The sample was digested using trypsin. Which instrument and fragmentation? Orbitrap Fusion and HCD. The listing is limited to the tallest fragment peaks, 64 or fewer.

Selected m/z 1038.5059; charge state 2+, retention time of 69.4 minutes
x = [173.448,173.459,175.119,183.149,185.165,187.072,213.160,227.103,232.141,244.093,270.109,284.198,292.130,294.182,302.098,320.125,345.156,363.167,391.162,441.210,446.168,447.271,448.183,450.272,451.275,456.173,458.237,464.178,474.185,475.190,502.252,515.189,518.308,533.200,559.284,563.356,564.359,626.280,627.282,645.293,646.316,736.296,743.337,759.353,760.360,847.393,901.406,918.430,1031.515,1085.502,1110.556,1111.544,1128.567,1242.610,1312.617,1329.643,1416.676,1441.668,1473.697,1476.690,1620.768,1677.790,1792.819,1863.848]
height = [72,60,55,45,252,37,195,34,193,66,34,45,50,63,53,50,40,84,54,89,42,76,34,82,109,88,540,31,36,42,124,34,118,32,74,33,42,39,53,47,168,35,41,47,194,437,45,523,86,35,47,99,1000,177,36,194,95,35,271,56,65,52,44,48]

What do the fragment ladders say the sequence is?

The precursor ion (m/z 1038.5059, charge 2+) has a neutral mass of 2074.997 Da.

The y ladder begins at 19.018 (water plus a proton) and is read from the C-terminus:
y1 175.119: +156.101 = R
y2 232.141: +57.022 = G
y4 458.237: +226.096 = perhaps E + P (order unknown)
y5 559.284: +101.047 = T
y6 646.316: +87.032 = S
y7 760.360: +114.044 = N
y8 847.393: +87.033 = S
y9 918.430: +71.037 = A
y10 1031.515: +113.085 = L/I
y11 1128.567: +97.052 = P
y12 1242.610: +114.043 = N
y13 1329.643: +87.033 = S
y14 1416.676: +87.033 = S
y15 1473.697: +57.021 = G
y16 1620.768: +147.071 = F
y17 1677.790: +57.022 = G
y18 1792.819: +115.029 = a mass that would fit D
y19 1863.848: +71.029 = A
What is left from the last y ion to MH+: 212.16 = perhaps L/I + V (order unknown)

Reading the b ions from the N-terminus, with a proton (1.007) as the start:
b2 213.160: +212.153 = perhaps L/I + V (order unknown)
b3 284.198: +71.038 = A

These steps get as far as [gap 212.153]A[gap 115.029]GFGSSNPLASNST[gap 226.096]GR, leaving the gaps open. L = Leu or Ile.

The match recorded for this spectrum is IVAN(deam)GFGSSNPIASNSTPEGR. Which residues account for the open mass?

- IV: calculated 212.152, observed 212.153
- N(deam): calculated 115.027, observed 115.029
- PE: calculated 226.095, observed 226.096
The peptide's calculated mass is 2074.992 Da.

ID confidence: almost certain
Assignments:
m/z 175.119: y1+
m/z 185.165: a2+
m/z 187.072: int(AN(deam))
m/z 213.160: b2+
m/z 227.103: int(PE)
m/z 232.141: y2+
m/z 244.093: int(AN(deam)G)
m/z 284.198: b3+
m/z 292.130: int(FGS)
m/z 320.125: int(N(deam)GF)
m/z 391.162: int(AN(deam)GF)
m/z 441.210: y4-NH3+
m/z 458.237: y4+
m/z 559.284: y5+
m/z 646.316: y6+
m/z 743.337: y7-NH3+
m/z 760.360: y7+
m/z 847.393: y8+
m/z 901.406: y9-NH3+
m/z 918.430: y9+
m/z 1031.515: y10+
m/z 1110.556: y11-H2O+
m/z 1111.544: y11-NH3+
m/z 1128.567: y11+
m/z 1242.610: y12+
m/z 1312.617: y13-NH3+
m/z 1329.643: y13+
m/z 1416.676: y14+
m/z 1473.697: y15+
m/z 1620.768: y16+
m/z 1677.790: y17+
m/z 1792.819: y18+
m/z 1863.848: y19+